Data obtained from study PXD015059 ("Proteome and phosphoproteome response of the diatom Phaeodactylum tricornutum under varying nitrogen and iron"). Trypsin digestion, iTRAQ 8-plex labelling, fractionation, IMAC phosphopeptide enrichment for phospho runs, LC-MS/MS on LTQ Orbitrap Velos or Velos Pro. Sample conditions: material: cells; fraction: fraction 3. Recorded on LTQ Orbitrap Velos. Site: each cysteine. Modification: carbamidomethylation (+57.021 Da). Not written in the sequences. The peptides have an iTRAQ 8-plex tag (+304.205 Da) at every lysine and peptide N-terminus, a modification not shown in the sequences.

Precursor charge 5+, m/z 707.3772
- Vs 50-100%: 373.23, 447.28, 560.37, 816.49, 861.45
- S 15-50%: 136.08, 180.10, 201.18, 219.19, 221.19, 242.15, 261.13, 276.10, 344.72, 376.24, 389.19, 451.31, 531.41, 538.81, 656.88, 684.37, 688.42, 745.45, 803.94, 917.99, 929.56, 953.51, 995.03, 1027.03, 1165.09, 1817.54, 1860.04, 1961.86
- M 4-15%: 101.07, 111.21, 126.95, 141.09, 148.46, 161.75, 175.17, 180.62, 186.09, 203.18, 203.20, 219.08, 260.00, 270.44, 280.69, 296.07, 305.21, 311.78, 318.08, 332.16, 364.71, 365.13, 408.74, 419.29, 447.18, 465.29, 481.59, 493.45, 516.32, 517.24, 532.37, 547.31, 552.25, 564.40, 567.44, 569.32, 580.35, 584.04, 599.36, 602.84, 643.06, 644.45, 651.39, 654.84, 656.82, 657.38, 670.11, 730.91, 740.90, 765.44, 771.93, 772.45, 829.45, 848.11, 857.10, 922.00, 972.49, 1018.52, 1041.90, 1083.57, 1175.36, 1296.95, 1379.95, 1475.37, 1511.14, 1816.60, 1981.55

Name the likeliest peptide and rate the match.
AALQGALM[Oxidation]QYLM[Oxidation]ALDFM[Oxidation]DKNAEK
Reliability: 99%

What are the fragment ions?
b(2) at 447.28; b(3) at 560.37; b(6) at 816.49; y(9)^2 at 861.45; y(8)^2 at 803.94; y(1) at 451.31; immonium Y at 136.08; y(11)^2 at 953.51; b(5) at 745.45; y(12)-CH4SO^2 at 995.03; y(12)^2 at 1027.03; internal-M[Oxidation]Q at 276.10; b(4) at 688.42; y(6)^2 at 656.88; b(7) at 929.56; internal-LM[Oxidation]Q at 389.19; b(1) at 376.24; internal-LQ at 242.15; y(10)^2 at 917.99; internal-LM[Oxidation] at 261.13; y(14)^2 at 1165.09; y(9)-CH4SO^2 at 829.45; y(3) at 651.39; whole tag at 305.21; y(12)-NH3^2 at 1018.52; internal-ALM[Oxidation] at 332.16; internal-LM[Oxidation]QY at 552.25; y(2) at 580.35; y(8)-CH4SO^2 at 771.93; internal-M[Oxidation]ALD at 447.18; y(13)^2 at 1083.57; immonium Q at 101.07; internal-QG at 186.09; y(4) at 765.44; y(6)^2+i at 657.38; a(3) at 532.37; a(2) at 419.29; internal-M[Oxidation]A at 219.08

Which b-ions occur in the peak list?
b1, b2, b3, b4, b5, b6 and b7.

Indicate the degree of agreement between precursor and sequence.
The deviation from the calculated m/z of 707.3781 is -1.3 ppm.

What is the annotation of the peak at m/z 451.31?
m/z 451.31 represents y(1), namely the last residue (K), charge 1+.